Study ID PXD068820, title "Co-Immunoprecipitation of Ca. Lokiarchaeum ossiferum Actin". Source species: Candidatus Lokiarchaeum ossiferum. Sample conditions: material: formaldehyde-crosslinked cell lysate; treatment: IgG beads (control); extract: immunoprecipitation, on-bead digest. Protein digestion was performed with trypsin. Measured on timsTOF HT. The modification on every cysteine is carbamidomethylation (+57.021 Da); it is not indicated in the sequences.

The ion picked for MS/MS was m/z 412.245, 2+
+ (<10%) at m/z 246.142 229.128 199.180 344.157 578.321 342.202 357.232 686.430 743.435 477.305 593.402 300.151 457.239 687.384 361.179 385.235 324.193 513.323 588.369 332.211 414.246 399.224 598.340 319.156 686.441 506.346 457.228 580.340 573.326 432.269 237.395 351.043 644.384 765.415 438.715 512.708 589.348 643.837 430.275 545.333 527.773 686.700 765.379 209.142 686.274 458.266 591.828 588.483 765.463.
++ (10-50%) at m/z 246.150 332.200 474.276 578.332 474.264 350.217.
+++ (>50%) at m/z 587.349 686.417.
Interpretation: HVIIDAR
Est. probability: 99%
Chemical formula: C36H62N12O10
Calculated monoisotopic mass: 822.4712 Da
Cleavages seen: 5 of 6
Organism: Candidatus Lokiarchaeum
Order not fixed by the main ion series: A6-R7
Assigned peaks: a2+ 209.142; y2-NH3+ 229.128; b3-H2O+ 332.211; int. IID 342.202; y3-NH3+ 344.157; b3+ 350.217; y3+ 361.179; y4-NH3+ 457.239; y4+ 474.264; b5+ 578.332; y5+ 587.349; y6+ 686.417